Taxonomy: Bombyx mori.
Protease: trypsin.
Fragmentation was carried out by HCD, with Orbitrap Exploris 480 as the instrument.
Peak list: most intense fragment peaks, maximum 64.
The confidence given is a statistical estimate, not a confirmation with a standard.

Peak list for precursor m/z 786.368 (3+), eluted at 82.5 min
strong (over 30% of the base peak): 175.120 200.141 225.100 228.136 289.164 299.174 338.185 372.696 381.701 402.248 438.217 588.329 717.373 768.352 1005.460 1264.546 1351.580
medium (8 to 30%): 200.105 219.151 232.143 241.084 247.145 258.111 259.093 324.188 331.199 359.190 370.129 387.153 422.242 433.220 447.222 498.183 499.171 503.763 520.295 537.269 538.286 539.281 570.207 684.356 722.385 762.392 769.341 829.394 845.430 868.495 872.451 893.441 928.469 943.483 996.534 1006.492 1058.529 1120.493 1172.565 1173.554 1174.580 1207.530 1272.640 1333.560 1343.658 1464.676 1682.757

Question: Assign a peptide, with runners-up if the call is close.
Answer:
  HSLLSHSMLSGSDC(cam)QEWLGGR [0.99]

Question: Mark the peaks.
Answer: 175.12 -> y1 | 225.10 -> b2 | 228.14 -> int(LGG) | 232.14 -> y2 | 258.11 -> int(QE) | 289.16 -> y3 | 338.19 -> b3 | 359.19 -> y6++ | 372.70 -> b7-H2O++ | 381.70 -> b7++ | 402.25 -> y4 | 438.22 -> b8-H2O++ | 447.22 -> b8++ | 503.76 -> b9++ | 520.30 -> b5-H2O | 588.33 -> y5 | 717.37 -> y6 | 762.39 -> b7 | 845.43 -> y7 | 893.44 -> b8 | 1005.46 -> y8 | 1120.49 -> y9 | 1207.53 -> y10 | 1264.55 -> y11 | 1333.56 -> y12-H2O | 1351.58 -> y12 | 1464.68 -> y13

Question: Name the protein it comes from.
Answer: Vitellogenin receptor (VgR, E2FLQ4), residues 158 to 178.

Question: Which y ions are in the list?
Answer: y1, y2, y3, y4, y5, y6, y7, y8, y9, y10, y11, y12 and y13.

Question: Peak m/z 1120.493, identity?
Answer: m/z 1120.493 is due to y9, that is, the last 9 residues (DCQEWLGGR), charge 1+.